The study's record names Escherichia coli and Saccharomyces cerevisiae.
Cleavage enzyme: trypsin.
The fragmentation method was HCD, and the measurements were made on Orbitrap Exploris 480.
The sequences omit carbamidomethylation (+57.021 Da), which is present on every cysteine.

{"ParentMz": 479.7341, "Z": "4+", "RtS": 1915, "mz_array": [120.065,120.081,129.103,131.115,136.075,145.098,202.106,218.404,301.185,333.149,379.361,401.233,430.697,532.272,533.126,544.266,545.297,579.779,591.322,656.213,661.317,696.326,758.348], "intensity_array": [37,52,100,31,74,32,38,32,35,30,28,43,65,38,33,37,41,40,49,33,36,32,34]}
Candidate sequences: {"HDIEHIDLNAPEDEIR": "90%"}
Mass error: +0.1 ppm; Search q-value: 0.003; Order not shown by the fragments: H1-D7, L8-N9, D13-R16
Fragment ions: 430.697 = b7++, 579.779 = b10++, 532.272 = y4, 544.266 = b9++, 661.317 = y5